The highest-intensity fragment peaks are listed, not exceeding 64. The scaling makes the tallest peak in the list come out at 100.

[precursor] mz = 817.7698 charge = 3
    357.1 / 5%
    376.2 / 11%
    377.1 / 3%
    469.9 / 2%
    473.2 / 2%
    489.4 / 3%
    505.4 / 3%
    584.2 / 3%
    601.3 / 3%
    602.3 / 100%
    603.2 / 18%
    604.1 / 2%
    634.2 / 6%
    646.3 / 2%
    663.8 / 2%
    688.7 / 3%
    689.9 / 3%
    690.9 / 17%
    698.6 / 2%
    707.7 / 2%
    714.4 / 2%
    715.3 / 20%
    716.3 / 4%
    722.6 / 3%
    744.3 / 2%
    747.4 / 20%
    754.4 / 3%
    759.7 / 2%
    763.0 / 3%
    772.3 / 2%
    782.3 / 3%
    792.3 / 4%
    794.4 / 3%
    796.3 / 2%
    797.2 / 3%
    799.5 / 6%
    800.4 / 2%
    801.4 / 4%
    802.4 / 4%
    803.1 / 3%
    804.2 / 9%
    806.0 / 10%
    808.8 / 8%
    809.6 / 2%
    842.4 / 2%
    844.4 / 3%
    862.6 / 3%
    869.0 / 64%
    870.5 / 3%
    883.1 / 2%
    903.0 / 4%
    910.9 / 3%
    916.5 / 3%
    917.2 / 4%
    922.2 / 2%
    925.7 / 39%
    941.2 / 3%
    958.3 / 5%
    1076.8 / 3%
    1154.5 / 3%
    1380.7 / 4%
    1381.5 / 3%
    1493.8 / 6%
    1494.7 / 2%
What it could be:
1. (tmt)-C(cam)EMLFEDLLLNEIPEK(tmt) - 0.99
Molecular formula: C104[13C]8H181N21[15N]2O33S2; Share of listed intensity explained: 70%; Bond coverage: 9 of 15; Protein: Protein odr-4 homolog (ODR4, Q5SWX8); Position in protein: 317-332; Observed mass: 2450.288 Da; Stretches of unproven order: C1-D7
Peak labels:
ion	m/z
y1	376.2
y1 isotope	377.1
y2	505.4
y3	602.3
y3 isotope	603.2
b8^2+	634.2
b9^2+	690.9
y4	715.3
y4 isotope	716.3
b10^2+	747.4
b11^2+	804.2
y5	844.4
b12^2+	869.0
b13^2+	925.7
b7	1154.5
b9	1380.7
b9 isotope	1381.5
b10	1493.8
b10 isotope	1494.7

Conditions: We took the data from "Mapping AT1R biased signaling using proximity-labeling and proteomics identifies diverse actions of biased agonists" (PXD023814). In terms of species, the sample is from Homo sapiens. Sample conditions: material: cells (streptavidin-enriched proximity-labeled proteins); genotype: doxycycline-inducible AT1R-APEX overexpression; extract: biotin-streptavidin enrichment; method: TMT multiplexed labeling, Orbitrap. Cleaved with trypsin. Acquired with CID fragmentation. MS2 resolution: low (0.5 m/z tolerance).